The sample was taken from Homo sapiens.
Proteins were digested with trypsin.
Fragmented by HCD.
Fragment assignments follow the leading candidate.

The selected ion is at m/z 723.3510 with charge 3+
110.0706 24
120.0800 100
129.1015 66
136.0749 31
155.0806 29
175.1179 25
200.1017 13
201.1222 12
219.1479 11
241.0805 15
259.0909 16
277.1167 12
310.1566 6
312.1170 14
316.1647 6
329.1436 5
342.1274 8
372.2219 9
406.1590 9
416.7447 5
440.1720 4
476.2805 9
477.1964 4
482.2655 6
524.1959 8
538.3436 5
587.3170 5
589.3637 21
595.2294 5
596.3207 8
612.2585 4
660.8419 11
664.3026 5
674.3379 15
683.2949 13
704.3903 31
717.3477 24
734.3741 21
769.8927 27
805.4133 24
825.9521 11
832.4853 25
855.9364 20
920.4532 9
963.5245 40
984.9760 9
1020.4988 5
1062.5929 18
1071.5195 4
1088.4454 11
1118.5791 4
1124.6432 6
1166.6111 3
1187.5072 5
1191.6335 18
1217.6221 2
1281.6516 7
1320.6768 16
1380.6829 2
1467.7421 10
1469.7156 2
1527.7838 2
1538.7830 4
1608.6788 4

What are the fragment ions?
175.12 [y1 +R]; 476.28 [y4 +SLT]; 589.36 [y5 +L]; 704.39 [y6 +D]; 832.49 [y7 +K]; 416.74 [y7 2+]; 963.52 [y8 +M]; 482.27 [y8 2+]; 1062.59 [y9 +V]; 1191.63 [y10 +E]; 596.32 [y10 2+]; 1320.68 [y11 +E]; 660.84 [y11 2+]; 1467.74 [y12 +F]; 734.37 [y12 2+]; 1538.78 [y13 +A]; 769.89 [y13 2+]; 805.41 [y14 2+ +A]; 855.94 [y15 2+ +T]; 920.45 [y16 2+ +E]; 984.98 [y17 2+ +E]; 1020.50 [y18 2+ +A]; 200.10 [b2 +QA]; 329.14 [b3 +E]; 372.22 [y3-NH3]; 587.32 [y10-H2O 2+]; 312.12 [b3-NH3]; 440.17 [b4-H2O]; 612.26 [b6-H2O]; 683.29 [b7-H2O]; 1088.45 [b10-H2O]; 1187.51 [b11-H2O]; 717.35 [parent-H2O 3+]; 201.12 [int. LS]; 241.08 [int. EE-H2O]; 259.09 [int. EE]; 277.12 [int. FE]; 406.16 [int. FEE]; 477.20 [int. AFEE]; 120.08 [imm F]

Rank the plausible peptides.
QAEETAAFEEVMKDLSLTR
Certainty: very strong
Other contenders: n/a

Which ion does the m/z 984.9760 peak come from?
m/z 984.9760 represents y17 2+, namely the last 17 residues (EETAAFEEVMKDLSLTR), charge 2+.

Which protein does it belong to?
CREB-regulated transcription coactivator 1 (CRTC1, Q6UUV9), residues 21 to 39.